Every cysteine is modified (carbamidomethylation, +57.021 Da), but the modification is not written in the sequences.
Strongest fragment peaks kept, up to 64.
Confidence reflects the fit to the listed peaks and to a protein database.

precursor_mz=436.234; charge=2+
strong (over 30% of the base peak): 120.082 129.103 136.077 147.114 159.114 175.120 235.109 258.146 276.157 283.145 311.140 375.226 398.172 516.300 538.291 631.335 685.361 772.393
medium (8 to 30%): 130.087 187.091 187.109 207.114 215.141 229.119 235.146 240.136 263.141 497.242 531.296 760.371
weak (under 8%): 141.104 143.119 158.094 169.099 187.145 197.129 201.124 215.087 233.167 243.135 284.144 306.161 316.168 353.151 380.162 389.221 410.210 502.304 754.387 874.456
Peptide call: VSFYVEK
Reliability: secure
Molecular formula: C42H62N8O12
Calculated mass: 870.4487 Da
Share of listed intensity explained: 75%
Cleavages seen: 6 of 6
Observed mass: 870.453 Da
Residues whose order the peaks leave open: none
Assigned peaks:
120.082	F immonium
129.103	y1-H2O
130.087	y1-NH3
136.077	Y immonium
147.114	y1
159.114	a2
169.099	b2-H2O
187.109	b2
201.124	VE-CO internal
207.114	SF-CO internal
229.119	VE internal
235.109	SF internal
235.146	YV-CO internal
258.146	y2-H2O
263.141	YV internal
276.157	y2
283.145	FY-CO internal
311.140	FY internal
316.168	b3-H2O
375.226	y3
380.162	SFY-H2O internal
398.172	SFY internal
410.210	FYV internal
497.242	b4
538.291	y4
685.361	y5
754.387	y6-H2O
772.393	y6

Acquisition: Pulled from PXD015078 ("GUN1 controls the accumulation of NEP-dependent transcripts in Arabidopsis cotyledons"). The sample was obtained from Arabidopsis thaliana. Sample conditions: strain: Col-0; genotype: wild type; material: seedlings (cotyledons); treatment: lincomycin; time: 6 days after sowing; extract: soluble protein fraction. Digestion protease: trypsin. Instrument | Q Exactive.